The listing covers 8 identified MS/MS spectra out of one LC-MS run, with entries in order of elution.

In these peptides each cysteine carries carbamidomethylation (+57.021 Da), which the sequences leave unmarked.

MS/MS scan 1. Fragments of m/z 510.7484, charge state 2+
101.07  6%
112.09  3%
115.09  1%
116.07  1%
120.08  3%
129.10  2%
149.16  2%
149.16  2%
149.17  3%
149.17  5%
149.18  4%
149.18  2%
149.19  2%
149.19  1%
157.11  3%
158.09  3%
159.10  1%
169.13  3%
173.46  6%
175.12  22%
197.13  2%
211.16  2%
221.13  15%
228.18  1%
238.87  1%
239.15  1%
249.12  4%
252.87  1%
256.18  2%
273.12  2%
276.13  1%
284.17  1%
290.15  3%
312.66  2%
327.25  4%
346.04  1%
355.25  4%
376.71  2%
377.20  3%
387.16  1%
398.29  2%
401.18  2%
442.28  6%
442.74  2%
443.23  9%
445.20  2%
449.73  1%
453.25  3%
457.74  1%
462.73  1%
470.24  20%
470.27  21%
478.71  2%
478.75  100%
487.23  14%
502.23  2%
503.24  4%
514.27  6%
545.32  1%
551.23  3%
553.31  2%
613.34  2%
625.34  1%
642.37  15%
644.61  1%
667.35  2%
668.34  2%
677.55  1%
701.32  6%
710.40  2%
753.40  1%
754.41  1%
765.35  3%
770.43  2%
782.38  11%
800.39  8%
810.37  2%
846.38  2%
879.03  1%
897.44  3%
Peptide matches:
#1 RVVDM[Oxidation]NDR	0.99
Matched intensity: 57%
Source protein: Formate--tetrahydrofolate ligase (fhs, Q8RHF4)
Organism: Fusobacterium nucleatum
Ions assigned: y1 +R (175.12), y2 +D (290.15), y4 +M[Oxidation]N (551.23), b2 +RV (256.18), b3 +V (355.25), b4 +D (470.27), b7 +M[Oxidation]ND (846.38), y1-18 (157.11), y1-17 (158.09), y2-17 (273.12), y3-17 (387.16), y4-64 (487.23), y6-64 (701.32), y7-64 (800.39), b2-17 (239.15), b4-17 (453.25), b5-64 (553.31), b6-64 (667.35), b7-64 (782.38), a2 (228.18), a3 (327.25), a4 (442.28), parent-64^2 (478.75), parent-17^2 (502.23), imm(R-17) (112.09)

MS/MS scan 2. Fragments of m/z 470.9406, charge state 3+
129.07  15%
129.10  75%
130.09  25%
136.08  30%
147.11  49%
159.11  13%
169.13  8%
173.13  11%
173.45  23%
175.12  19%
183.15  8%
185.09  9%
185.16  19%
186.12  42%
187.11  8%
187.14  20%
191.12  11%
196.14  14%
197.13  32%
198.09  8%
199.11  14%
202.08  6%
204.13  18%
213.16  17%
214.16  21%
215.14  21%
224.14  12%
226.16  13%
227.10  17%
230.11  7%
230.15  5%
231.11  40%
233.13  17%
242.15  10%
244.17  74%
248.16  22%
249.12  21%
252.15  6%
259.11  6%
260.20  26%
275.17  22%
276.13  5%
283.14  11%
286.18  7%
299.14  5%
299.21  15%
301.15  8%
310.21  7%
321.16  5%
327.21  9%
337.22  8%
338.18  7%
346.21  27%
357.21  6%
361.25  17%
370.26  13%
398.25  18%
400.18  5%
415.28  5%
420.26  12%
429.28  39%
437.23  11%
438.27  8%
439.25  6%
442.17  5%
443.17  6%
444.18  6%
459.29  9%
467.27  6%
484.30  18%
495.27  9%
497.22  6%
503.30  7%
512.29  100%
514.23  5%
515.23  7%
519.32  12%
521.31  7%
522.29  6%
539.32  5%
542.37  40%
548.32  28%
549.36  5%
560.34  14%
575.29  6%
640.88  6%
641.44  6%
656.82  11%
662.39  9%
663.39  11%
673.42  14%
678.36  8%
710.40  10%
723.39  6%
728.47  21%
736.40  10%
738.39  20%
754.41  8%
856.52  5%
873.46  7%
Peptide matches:
#1 RAVANPELTIAAGK	0.99
Matched intensity: 34%
Source protein: Autotransporter beta-domain protein (HMPREF0397_1159, D5RD74)
Organism: Fusobacterium nucleatum
Ions assigned: y1 +K (147.11), y2 +G (204.13), y3 +A (275.17), y4 +A (346.21), y5 +I (459.29), y5^2 (230.15), y6 +T (560.34), y7 +L (673.42), b3 +RAV (327.21), b4 +A (398.25), b5 +N (512.29), b7 +PE (738.39), y1-18 (129.10), y1-17 (130.09), y2-18 (186.12), y2-17 (187.11), b4-17^2 (191.12), b5-17 (495.27), a4 (370.26), a5 (484.30), a7 (710.40), int(TIA) (286.18), int(TIAA) (357.21)
Probable second peptide in the scan: QIITTQSVIGKPK (3+, m/z 471.62): b2 (242.15), y2 (244.17), y4 (429.28), y5 (542.37), y6 (641.44), y7 (728.47), y8 (856.52)

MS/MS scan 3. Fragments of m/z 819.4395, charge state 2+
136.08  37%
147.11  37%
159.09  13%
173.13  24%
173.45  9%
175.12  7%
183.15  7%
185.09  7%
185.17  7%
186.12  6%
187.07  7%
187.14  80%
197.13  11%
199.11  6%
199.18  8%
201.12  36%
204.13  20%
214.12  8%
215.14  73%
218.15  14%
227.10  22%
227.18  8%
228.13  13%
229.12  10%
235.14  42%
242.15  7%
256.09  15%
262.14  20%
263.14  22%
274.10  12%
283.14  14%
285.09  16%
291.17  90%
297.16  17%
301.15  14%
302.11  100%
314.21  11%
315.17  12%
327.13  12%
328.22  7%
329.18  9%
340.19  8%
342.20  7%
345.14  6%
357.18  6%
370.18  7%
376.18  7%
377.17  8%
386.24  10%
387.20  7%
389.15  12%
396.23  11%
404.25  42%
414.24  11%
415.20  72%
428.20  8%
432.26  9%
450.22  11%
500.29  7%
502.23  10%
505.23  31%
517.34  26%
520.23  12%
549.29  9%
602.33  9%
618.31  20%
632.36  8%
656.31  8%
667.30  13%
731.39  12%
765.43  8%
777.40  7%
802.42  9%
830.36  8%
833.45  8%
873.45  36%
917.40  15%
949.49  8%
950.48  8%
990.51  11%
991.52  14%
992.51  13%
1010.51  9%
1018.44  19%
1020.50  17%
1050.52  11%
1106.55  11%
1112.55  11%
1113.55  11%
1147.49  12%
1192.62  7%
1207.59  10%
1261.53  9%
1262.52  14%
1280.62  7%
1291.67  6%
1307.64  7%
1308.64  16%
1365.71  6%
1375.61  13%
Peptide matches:
#1 SLLSNLHPAQMVEAK	0.90
Matched intensity: 13%
Source protein: DUF1858 domain-containing protein (HMPREF0397_1696, D5RER1)
Organism: Fusobacterium nucleatum
Ions assigned: y1 +K (147.11), y2 +A (218.15), y8 (873.45), y9 +H (1010.51), b2 +SL (201.12), b3 +L (314.21), b7 (765.43), b11 (1192.62), y3-18 (329.18), y9-18 (992.51), y12-17 (1307.64), a2 (173.13)

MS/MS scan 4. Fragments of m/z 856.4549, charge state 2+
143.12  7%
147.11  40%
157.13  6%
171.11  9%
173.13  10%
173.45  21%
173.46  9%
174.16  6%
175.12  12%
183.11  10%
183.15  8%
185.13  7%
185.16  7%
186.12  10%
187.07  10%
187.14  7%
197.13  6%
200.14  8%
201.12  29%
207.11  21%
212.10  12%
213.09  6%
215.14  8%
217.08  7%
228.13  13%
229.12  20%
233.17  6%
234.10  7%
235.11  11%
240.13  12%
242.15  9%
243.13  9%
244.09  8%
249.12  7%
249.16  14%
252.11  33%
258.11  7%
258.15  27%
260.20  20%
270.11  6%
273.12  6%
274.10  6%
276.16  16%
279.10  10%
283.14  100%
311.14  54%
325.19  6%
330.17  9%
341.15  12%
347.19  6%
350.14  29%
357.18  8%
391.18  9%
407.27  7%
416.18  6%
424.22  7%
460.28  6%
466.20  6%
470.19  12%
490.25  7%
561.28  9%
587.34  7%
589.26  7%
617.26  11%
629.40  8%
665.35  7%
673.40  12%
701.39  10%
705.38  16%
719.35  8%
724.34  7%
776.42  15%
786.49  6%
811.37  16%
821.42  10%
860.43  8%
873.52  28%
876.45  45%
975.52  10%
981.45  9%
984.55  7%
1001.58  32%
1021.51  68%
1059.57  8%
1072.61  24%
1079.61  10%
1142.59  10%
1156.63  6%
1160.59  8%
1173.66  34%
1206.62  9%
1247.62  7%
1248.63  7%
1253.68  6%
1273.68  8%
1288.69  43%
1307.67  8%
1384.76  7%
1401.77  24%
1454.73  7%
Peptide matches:
#1 FYLDTAQSIREQLK	0.99
Matched intensity: 39%
Source protein: ABC transporter, substrate-binding protein, family 5 (dppA, D5RB36)
Organism: Fusobacterium nucleatum
Ions assigned: y1 +K (147.11), y2 +L (260.20), y5 +REQ (673.40), y6 +I (786.49), y7 +S (873.52), y8 +Q (1001.58), y9 +A (1072.61), y10 +T (1173.66), y11 +D (1288.69), y12 +L (1401.77), y12^2 (701.39), b2 +FY (311.14), b3 +L (424.22), y8-17 (984.55), y10-17 (1156.63), y12-17 (1384.76), b9-18 (1021.51), a2 (283.14), int(LDT) (330.17), int(DTAQ) (416.18)

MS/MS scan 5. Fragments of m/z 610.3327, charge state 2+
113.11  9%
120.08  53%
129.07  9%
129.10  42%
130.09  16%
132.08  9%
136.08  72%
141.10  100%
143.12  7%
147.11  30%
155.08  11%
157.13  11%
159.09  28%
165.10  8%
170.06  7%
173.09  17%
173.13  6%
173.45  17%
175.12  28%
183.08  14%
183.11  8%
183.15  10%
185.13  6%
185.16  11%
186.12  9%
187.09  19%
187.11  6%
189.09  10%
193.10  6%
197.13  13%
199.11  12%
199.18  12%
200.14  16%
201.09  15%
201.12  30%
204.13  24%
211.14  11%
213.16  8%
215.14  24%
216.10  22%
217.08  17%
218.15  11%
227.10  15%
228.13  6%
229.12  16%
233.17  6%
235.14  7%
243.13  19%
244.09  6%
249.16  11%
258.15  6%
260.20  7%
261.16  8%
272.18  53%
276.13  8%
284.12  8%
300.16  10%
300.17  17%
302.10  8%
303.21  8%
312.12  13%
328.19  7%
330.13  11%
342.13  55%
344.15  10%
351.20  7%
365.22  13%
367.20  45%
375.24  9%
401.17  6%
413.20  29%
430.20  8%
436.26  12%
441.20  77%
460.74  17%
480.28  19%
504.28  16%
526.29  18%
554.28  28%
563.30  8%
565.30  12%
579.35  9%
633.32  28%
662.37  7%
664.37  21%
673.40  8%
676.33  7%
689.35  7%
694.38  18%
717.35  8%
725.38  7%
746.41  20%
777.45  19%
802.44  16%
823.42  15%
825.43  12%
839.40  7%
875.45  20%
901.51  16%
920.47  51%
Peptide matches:
#1 EAEIIVEAFAK	0.99
Matched intensity: 20%
Source protein: RNA helicase (HMPREF0397_1226, D5RDE1)
Organism: Fusobacterium nucleatum
Ions assigned: y1 +K (147.11), y2 +A (218.15), y3 +F (365.22), y4 +A (436.26), y5 +E (565.30), y6 +V (664.37), y7 +I (777.45), b2 +EA (201.09), b3 +E (330.13), y1-18 (129.10), y1-17 (130.09), y2-18 (200.14), y2-17 (201.12), b2-18 (183.08), b3-18 (312.12), a2 (173.09), imm(F) (120.08)
Probable second peptide in the scan: IWPEDVIYGK (2+, m/z 610.32): y2 (204.13), b2 (300.17), y3 (367.20), y4 (480.28), y5 (579.35), y6 (694.38), y7 (823.42), y8 (920.47)

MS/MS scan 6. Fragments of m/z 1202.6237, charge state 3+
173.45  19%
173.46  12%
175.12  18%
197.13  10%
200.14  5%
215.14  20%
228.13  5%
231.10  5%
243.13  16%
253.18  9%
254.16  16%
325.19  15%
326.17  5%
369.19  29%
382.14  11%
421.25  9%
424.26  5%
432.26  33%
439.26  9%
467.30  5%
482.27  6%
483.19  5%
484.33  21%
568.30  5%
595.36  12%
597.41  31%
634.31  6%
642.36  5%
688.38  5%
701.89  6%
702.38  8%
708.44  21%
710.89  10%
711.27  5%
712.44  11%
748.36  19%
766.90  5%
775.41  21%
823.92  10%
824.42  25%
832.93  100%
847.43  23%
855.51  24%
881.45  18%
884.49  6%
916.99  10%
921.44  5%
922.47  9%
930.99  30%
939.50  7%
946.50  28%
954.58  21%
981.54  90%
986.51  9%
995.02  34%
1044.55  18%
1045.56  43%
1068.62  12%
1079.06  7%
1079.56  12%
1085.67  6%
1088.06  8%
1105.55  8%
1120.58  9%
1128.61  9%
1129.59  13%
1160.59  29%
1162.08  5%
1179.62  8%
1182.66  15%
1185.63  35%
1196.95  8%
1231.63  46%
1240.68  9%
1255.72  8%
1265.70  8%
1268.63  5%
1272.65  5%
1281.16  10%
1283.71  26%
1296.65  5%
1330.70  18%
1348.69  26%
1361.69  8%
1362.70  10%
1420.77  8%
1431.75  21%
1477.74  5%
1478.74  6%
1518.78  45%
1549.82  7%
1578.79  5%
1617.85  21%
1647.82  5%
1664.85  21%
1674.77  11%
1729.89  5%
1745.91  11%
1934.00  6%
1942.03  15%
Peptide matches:
#1 RPDILLFVNNTHEDPVQVSTVADVVVNSDSVAR	0.99
Matched intensity: 70%
Source protein: Periplasmic binding protein domain-containing protein (HMPREF0397_1756, D5REX1)
Organism: Fusobacterium nucleatum
Ions assigned: y1 +R (175.12), y4 +SVA (432.26), y6 +SD (634.31), y7 +N (748.36), y8 +V (847.43), y9 +V (946.50), y10 +V (1045.56), y11 +D (1160.59), y12 +A (1231.63), y13 +V (1330.70), y14 +T (1431.75), y15 +S (1518.78), y16 +V (1617.85), y17 +Q (1745.91), y19 +PV (1942.03), y22^2 +HED (1162.08), b2 +RP (254.16), b3 +D (369.19), b4 +I (482.27), b5 +L (595.36), b6 +L (708.44), b7 +F (855.51), b8 +V (954.58), b9 +N (1068.62), b10 +N (1182.66), b11 +T (1283.71), b11^2 (642.36), b12 +H (1420.77), b12^2 (710.89), b13 +E (1549.82), b13^2 (775.41), b14 +D (1664.85), b14^2 (832.93), b15^2 +P (881.45), b16^2 +V (930.99), b17^2 +Q (995.02), b18^2 +V (1044.55), b19^2 +S (1088.06), b23^2 (1281.16), b11-18 (1265.70), b12-18^2 (701.89), b12-17^2 (702.38), b13-17^2 (766.90), b14-17 (1647.82), b14-18^2 (823.92), b14-17^2 (824.42), b16-17^2 (922.47), b17-17^2 (986.51), b19-18^2 (1079.06), b19-17^2 (1079.56), b20-18^2 (1129.59), b21-17^2 (1179.62), b23-17^2 (1272.65), a11 (1255.72), parent-17^3 (1196.95), int(PV) (197.13), int(VQ-28) (200.14), int(VQ) (228.13), int(PVQ) (325.19), int(PDI) (326.17), int(HED) (382.14), int(PVQV) (424.26), int(PDIL) (439.26), int(THED) (483.19)

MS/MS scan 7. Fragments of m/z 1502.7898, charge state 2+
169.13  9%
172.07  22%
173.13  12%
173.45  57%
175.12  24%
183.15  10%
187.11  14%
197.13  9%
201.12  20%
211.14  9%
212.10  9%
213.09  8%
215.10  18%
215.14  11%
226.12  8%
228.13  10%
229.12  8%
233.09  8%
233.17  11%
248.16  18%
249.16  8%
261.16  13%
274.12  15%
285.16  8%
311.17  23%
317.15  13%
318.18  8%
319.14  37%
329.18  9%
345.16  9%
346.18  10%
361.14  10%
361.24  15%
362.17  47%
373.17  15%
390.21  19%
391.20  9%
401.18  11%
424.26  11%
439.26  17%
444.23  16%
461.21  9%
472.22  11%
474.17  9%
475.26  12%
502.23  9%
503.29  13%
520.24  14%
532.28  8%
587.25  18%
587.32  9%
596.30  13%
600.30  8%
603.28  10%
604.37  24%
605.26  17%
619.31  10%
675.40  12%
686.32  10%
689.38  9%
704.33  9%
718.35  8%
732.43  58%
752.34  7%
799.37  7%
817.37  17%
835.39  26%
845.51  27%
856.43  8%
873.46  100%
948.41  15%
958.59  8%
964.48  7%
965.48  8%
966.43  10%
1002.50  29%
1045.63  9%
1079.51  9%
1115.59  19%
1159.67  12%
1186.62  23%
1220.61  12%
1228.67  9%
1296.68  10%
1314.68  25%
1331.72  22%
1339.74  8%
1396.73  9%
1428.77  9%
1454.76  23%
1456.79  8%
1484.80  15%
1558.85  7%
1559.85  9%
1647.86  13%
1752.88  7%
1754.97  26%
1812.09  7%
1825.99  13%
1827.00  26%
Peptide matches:
#1 DVFIGSDTMLVAPVNIGDNSLIGAGSVITK isolated at M+1	0.90
Matched intensity: 40%
Ions assigned: y2 +TK (248.16), y3 +I (361.24), y6 +GSV (604.37), y7 +A (675.40), y8 +G (732.43), y9 +I (845.51), y10 +L (958.59), y11 +S (1045.63), y12 +N (1159.67), y14 +GD (1331.72), y16 +NI (1558.85), y18 +PV (1754.97), y19 +A (1825.99), b2 +DV (215.10), b3 +F (362.17), b4 +I (475.26), b5 +G (532.28), b6 +S (619.31), b8 +DT (835.39), b9 +M (966.43), b10 +L (1079.51), y14-17 (1314.68), b8-18 (817.37), b9-18 (948.41), a2 (187.11), int(NIG) (285.16), int(PVN) (311.17), int(FIG) (318.18), int(TML) (346.18), int(GSDT) (361.14), int(IGSD) (373.17), int(PVNI) (424.26), int(DTML) (461.21), int(PVNIGD) (596.30), y16 isotope (1559.85), y19 isotope (1827.00)

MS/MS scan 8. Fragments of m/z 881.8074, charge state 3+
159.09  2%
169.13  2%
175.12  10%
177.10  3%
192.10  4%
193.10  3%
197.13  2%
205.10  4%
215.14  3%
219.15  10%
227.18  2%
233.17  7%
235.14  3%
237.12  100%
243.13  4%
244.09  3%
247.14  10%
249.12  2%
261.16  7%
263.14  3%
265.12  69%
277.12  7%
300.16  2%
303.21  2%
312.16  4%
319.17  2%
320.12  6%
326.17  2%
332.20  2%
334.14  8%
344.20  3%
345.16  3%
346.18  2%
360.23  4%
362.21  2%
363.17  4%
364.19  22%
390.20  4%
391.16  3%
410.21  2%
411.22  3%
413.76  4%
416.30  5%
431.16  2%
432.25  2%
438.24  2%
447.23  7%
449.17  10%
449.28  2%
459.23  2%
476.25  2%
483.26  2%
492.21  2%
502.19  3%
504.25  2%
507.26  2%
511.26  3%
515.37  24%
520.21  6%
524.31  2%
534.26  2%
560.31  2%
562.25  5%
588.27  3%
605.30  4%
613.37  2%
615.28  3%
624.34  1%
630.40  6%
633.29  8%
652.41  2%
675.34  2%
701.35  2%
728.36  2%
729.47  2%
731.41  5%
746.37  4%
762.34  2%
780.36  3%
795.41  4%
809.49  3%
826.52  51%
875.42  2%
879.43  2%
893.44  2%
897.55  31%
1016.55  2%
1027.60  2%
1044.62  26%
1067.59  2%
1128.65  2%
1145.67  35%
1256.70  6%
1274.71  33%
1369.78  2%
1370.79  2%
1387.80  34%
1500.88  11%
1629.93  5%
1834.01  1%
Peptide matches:
#1 TYVFLADGFEILETFAPVDVLKR	0.99
Matched intensity: 86%
Source protein: DJ-1 family protein (HMPREF0397_0950, D5RCL5)
Organism: Fusobacterium nucleatum
Ions assigned: y1 +R (175.12), y2 +K (303.21), y3 +L (416.30), y4 +V (515.37), y5 +D (630.40), y6 +V (729.47), y7 +P (826.52), y7^2 (413.76), y8 +A (897.55), y8^2 (449.28), y9 +F (1044.62), y10 +T (1145.67), y11 +E (1274.71), y12 +L (1387.80), y13 +I (1500.88), y14 +E (1629.93), y16 +GF (1834.01), b2 +TY (265.12), b3 +V (364.19), b4 +F (511.26), b5 +L (624.34), y5-17 (613.37), y7-17 (809.49), y9-17 (1027.60), y10-17 (1128.65), y11-18 (1256.70), y12-18 (1369.78), b3-18 (346.18), a2 (237.12), a4 (483.26), int(PV-28) (169.13), int(GF-28) (177.10), int(PV) (197.13), int(GF) (205.10), int(EI-28) (215.14), int(VF-28) (219.15), int(IL) (227.18), int(FL-28) (233.17), int(YV-28) (235.14), int(EI) (243.13), int(ADG) (244.09), int(VF) (247.14), int(TF) (249.12), int(FL) (261.16), int(YV) (263.14), int(FE) (277.12), int(LAD) (300.16), int(PVD) (312.16), int(DGF) (320.12), int(FLA) (332.20), int(GFE) (334.14), int(VFL) (360.23), int(FEI) (390.20), int(ADGF) (391.16), int(YVF) (410.21), int(PVDV) (411.22), int(FLAD) (447.23), int(DGFE) (449.17), int(PVDVL) (524.31), int(PVDVLK) (652.41), y12-18 isotope (1370.79)

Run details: Sample: Fusobacterium nucleatum subsp. nucleatum ATCC 23726. Conditions of this sample: strain: ATCC 23726; material: cells; genome: NZ_CP028109.1. Protease: trypsin. The fragmentation method was HCD, and the measurements were made on Orbitrap Fusion.